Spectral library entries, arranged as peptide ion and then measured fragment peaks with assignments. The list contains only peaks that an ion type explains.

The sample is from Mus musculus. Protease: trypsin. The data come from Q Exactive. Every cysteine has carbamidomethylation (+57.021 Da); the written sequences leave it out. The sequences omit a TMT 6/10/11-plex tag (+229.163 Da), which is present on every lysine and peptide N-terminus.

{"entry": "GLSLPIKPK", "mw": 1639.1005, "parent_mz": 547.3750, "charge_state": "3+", "mz": [230.170,376.276,400.277,415.798,473.330,487.308,520.866,568.402,577.403,584.397,600.395,1040.726], "rel": [100.0,89.1,9.7,8.2,55.8,18.1,31.5,7.2,5.8,31.1,25.3,10.2], "assignment": ["intact tag","y1","b2","y3^2+","y2","b3","y5^2+","int(PIK)","y6^2+","b7^2+","b4","y5"]}
Match confidence: almost certain

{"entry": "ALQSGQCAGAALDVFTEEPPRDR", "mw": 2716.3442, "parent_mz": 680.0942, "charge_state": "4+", "mz": [101.071,120.081,133.043,145.061,175.119,186.087,200.103,230.170,273.119,289.096,300.156,301.208,320.678,414.291,466.243,542.350,573.782,622.341,623.318,629.382,640.353,668.393,686.403,737.369,772.892,786.469,808.407,814.463,836.918,872.436,952.451], "rel": [18.5,17.0,20.8,11.4,43.9,17.7,11.0,50.5,13.2,13.0,10.8,19.5,11.9,43.1,11.1,76.0,9.5,17.4,57.5,40.5,31.2,8.3,47.8,22.2,33.2,9.9,16.8,44.8,100.0,52.0,37.1], "assignment": ["Imm-Q","Imm-F","Imm-C(cam)","int(SG)","y1","int(GQ)","int(AGA)","intact tag","y2-NH3","int(QC)","int(ALD)","b1","y5^2+","b2","int(PPRD)","b3","y9^2+","y5-H2O","y10^2+","b4","y5","b5-H2O","b5","y12^2+","y13^2+","a6","y14^2+","b6","y15^2+","y16^2+","y17^2+"]}
Match confidence: almost certain

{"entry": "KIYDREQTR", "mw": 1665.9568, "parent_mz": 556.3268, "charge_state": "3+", "mz": [112.088,158.092,175.119,230.170,294.218,345.188,404.226,489.806,533.269,550.323,550.653,567.860,587.426,623.863,672.343,978.595], "rel": [8.9,6.7,32.5,49.5,6.4,24.1,8.6,12.4,7.9,38.2,100.0,4.3,4.5,6.0,4.6,6.6], "assignment": ["Imm-R-NH3","y1-NH3","y1","intact tag","b1^2+","y5^2+","y3","b4^2+","y4","parent-H2O^3+","parent-NH3^3+","b5^2+","b1","b6-NH3^2+","y5-NH3","b4"]}
Match confidence: almost certain

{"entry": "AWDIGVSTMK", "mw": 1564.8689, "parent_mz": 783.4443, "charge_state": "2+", "mz": [230.170,273.213,301.208,376.276,487.285,507.318,602.314,608.366,695.396,715.400,772.419,774.433,774.922,794.468,851.484,871.492,958.520,964.571,1079.600,1265.679], "rel": [100.0,15.1,32.6,53.4,12.6,10.1,74.8,7.7,26.6,11.6,18.4,19.7,13.1,7.4,31.4,13.5,5.9,29.0,10.6,12.0], "assignment": ["intact tag","a1","b1","y1","b2","y2","b3","y3","y4","b4","b5","parent-H2O^2+","parent-NH3^2+","y5","y6","b6","b7","y7","y8","y9"]}
Match confidence: almost certain